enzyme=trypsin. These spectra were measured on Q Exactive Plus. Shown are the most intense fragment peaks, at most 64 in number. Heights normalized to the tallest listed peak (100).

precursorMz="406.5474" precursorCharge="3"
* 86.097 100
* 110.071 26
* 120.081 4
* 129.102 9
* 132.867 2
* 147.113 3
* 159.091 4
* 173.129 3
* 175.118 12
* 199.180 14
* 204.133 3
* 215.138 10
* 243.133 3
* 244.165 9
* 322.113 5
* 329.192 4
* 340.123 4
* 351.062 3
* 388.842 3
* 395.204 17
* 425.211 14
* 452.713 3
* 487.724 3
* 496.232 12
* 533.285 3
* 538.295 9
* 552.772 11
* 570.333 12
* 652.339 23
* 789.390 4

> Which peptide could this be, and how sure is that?
ILSDHNISYR
Assignment confidence: high, 99%

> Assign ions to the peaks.
immonium L/I at 86.097; immonium H at 110.071; y_5 at 652.339; y_6²⁺ at 395.204; a_2 at 199.180; y_3 at 425.211; y_1 at 175.118; y_8²⁺ at 496.232; y_9²⁺ at 552.772; y_4 at 538.295; int(SDH-H2O) at 322.113; int(SDH) at 340.123; y_6 at 789.390; y_8-NH3²⁺ at 487.724; y_7²⁺ at 452.713

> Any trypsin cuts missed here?
Count: 0.

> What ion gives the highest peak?
m/z: 86.097 | Ion: immonium L/I | Description: the immonium ion of leucine or isoleucine